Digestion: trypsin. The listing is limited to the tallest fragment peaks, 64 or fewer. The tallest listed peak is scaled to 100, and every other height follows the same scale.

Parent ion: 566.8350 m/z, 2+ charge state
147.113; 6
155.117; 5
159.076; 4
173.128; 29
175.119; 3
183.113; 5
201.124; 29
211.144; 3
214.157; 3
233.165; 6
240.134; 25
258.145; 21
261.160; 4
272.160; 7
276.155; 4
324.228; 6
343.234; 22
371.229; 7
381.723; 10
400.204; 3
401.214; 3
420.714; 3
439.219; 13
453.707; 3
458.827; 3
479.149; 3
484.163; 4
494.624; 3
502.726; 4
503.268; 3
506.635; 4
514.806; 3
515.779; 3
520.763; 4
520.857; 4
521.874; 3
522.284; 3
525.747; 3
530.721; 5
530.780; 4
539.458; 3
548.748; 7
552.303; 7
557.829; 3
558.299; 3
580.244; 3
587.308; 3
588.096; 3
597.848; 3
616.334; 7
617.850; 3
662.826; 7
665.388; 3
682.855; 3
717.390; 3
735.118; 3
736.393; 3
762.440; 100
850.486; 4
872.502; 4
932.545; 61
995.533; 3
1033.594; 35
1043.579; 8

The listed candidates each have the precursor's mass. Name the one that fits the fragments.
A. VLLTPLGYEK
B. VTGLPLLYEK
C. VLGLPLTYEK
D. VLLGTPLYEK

Answer: B
Ion types: b and y; matched: 4 for A, 12 for B, 4 for C and 5 for D.

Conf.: confident, 99%
Peak annotations:
  147.113 y1
  159.076 int(TG)
  173.128 a2
  183.113 b2-H2O
  201.124 b2
  211.144 int(LP)
  240.134 b3-H2O
  258.145 b3
  272.160 int(TGL)
  276.155 y2
  324.228 int(LPL)
  343.234 a4
  371.229 b4
  381.723 y6^2
  439.219 y3
  552.303 y4
  557.829 prec-H2O^2
  616.334 int(PLLYE)
  665.388 y5
  762.440 y6
  932.545 y8
  1033.594 y9